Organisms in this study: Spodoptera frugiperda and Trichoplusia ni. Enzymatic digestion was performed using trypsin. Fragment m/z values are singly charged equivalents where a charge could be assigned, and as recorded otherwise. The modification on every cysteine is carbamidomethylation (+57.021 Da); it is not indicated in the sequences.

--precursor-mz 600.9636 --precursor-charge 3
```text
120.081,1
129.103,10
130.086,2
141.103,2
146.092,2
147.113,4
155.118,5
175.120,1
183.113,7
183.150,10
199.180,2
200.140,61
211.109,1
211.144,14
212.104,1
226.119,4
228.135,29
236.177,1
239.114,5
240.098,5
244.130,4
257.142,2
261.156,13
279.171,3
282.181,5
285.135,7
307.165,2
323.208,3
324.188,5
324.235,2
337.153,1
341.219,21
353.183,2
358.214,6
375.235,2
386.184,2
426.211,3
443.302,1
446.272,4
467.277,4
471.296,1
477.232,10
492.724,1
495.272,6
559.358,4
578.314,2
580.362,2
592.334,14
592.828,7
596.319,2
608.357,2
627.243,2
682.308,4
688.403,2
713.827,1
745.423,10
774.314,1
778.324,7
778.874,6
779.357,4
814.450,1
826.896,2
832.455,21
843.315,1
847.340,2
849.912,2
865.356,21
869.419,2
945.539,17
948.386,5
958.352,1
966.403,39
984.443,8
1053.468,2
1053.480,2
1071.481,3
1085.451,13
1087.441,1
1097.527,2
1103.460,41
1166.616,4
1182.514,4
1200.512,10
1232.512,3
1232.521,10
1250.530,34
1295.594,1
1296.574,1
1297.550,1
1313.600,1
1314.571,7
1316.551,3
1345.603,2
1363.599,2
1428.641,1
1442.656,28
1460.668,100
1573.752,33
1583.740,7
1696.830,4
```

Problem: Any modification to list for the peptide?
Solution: No modification to report.

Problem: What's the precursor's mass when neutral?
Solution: Neutral mass: 1799.869 Da; formula: (m/z − 1.00728) × 3.

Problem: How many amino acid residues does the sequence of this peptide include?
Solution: A total of 16 residues.

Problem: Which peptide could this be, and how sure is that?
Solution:
  NLLPLFHTSGEDSENK (confidence 99%)

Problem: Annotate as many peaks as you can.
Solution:
120.081,imm. F
129.103,y1-H2O
130.086,y1-NH3
147.113,y1
183.150,LP-CO internal
200.140,a2
211.109,b2-NH3
211.144,LP internal
228.135,b2
239.114,HT internal
244.130,y2-NH3
257.142,FH-CO internal
261.156,y2
285.135,FH internal
323.208,b3-H2O
341.219,b3
358.214,PLF internal
386.184,FHT internal
471.296,LPLF internal
477.232,y4
495.272,PLFH internal
596.319,b11-H2O 2+
682.308,y12 2+
778.324,y7
778.874,y14-NH3 2+
847.340,y8-H2O
865.356,y8
948.386,y9-H2O
966.403,y9
1085.451,y10-H2O
1103.460,y10
1232.521,y11-H2O
1250.530,y11
1345.603,y12-H2O
1442.656,y13-H2O
1460.668,y13
1573.752,y14

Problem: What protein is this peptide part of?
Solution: Cell division cycle and apoptosis regulator protein 1-like (LOC113500549, A0A7E5W9M1, Trichoplusia ni), residues 930 to 945.